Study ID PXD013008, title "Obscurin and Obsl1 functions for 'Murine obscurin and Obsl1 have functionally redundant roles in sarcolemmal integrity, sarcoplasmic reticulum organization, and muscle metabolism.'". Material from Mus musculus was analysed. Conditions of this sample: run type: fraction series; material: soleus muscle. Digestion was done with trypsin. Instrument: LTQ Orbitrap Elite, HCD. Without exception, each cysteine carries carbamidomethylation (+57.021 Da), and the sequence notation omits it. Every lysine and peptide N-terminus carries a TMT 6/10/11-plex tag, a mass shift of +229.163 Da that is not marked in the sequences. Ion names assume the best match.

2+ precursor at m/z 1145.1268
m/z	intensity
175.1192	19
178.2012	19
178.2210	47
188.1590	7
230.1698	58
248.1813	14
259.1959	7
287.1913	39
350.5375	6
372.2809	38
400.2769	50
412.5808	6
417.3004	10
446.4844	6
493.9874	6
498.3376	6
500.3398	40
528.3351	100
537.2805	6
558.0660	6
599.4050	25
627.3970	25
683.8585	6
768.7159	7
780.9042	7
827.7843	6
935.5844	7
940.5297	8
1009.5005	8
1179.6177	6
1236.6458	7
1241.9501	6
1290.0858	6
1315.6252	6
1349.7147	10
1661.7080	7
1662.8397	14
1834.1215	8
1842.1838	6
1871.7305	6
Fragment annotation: y1 at 175.1192; cleaved tag at 230.1698; a1 at 259.1959; b1 at 287.1913; a2 at 372.2809; b2 at 400.2769; a3 at 500.3398; b3 at 528.3351; y4 at 537.2805; a4 at 599.4050; b4 at 627.3970; b7 at 940.5297; y9 at 1009.5005; y11 at 1179.6177; y12 at 1236.6458; y13 at 1349.7147; y16 at 1662.8397
Proposed sequence: GLQVPSELGGLGLSNTQYAR - firm, 99%
Formula: C97[13C]4H166N27[15N]O32; Mass error: +2.7 ppm; Intensity explained: 68%; Observed mass: 2288.239 Da; Specificity: one end was not made by the enzyme